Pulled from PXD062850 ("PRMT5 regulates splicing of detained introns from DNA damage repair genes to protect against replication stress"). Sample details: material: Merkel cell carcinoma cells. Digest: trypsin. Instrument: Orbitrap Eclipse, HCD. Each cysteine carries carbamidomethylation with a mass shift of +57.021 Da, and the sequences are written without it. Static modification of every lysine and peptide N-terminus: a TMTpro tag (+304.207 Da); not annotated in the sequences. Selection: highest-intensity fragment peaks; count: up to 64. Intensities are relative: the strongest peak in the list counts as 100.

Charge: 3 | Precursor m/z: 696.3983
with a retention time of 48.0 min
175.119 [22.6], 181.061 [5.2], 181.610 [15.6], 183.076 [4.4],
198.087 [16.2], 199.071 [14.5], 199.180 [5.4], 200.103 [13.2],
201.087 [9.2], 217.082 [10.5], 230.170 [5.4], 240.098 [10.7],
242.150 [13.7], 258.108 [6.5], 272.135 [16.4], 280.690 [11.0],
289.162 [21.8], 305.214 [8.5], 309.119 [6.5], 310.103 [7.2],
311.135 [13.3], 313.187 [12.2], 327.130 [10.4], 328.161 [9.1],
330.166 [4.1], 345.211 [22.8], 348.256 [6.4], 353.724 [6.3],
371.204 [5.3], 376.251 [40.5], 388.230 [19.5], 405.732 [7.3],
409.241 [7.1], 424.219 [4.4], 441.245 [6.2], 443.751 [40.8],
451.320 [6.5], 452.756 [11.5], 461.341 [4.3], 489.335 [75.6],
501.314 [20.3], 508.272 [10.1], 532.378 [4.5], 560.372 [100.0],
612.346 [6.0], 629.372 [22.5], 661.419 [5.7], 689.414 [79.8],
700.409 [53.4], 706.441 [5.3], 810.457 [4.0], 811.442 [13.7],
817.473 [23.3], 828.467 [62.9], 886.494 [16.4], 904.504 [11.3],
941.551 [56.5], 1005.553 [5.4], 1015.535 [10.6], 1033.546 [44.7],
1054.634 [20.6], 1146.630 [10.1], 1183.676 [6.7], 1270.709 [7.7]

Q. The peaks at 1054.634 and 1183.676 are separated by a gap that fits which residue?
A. The interval measures 129.042 and matches glutamate (E), residue mass 129.043.

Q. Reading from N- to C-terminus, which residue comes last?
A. Arginine, R.

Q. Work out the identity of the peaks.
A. y1 = 175.12 | y2 = 289.16 | y3 = 388.23 | y4 = 501.31 | y5 = 629.37 | y6 = 700.41 | y7 = 828.47 | y8 = 941.55 | y9 = 1054.63 | y10 = 1183.68 | y11 = 1270.71 | b1 = 376.25 | b2 = 489.34 | b3 = 560.37 | b4 = 689.41 | b5 = 817.47 | b6 = 904.50 | b7 = 1033.55 | b8 = 1146.63 | y2-NH3 = 272.14 | y3-NH3 = 371.20 | y5-NH3 = 612.35 | y7-NH3 = 811.44 | b6-H2O = 886.49 | b7-H2O = 1015.54 | a1 = 348.26 | a2 = 461.34 | a3 = 532.38 | a4 = 661.42 | a7 = 1005.55 | int. AE-H2O = 183.08 | int. SE-H2O = 199.07 | int. QA = 200.10 | int. AE = 201.09 | int. SE = 217.08 | int. EQ-H2O = 240.10 | int. IQ = 242.15 | int. EQ = 258.11 | int. IQA = 313.19 | int. QAQ = 328.16 | int. SEI = 330.17 | int. IQAQ = 441.25 | tag ion = 305.21

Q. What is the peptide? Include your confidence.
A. ALAEQSEIIQAQLVNR
How sure: almost certain, 99%

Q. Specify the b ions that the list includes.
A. b1, b2, b3, b4, b5, b6, b7 and b8.